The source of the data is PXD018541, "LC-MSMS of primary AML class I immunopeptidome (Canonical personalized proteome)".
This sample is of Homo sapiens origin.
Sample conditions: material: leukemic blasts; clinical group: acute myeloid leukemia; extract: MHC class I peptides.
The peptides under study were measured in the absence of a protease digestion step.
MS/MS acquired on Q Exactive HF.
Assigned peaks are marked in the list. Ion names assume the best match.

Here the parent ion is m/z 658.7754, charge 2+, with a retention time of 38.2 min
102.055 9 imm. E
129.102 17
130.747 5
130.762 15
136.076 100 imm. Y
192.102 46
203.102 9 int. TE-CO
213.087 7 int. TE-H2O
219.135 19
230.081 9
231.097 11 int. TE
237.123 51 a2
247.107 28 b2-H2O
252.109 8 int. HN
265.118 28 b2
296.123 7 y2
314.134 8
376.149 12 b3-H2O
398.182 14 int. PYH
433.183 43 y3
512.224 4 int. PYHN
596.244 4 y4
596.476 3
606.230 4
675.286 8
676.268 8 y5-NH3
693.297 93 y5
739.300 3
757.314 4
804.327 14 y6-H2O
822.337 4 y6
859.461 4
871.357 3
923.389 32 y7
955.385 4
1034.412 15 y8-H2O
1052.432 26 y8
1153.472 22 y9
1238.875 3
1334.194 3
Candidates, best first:
* YTETEPYHNY	confident
Mods: none
Chemical formula: C60H77N13O21
Precursor mass error: +0.4 ppm
Bond coverage: 8 of 9
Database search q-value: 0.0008
Protein's organism: Homo sapiens
Measured neutral mass: 1315.536 Da
Residues the ladder does not order: N9-Y10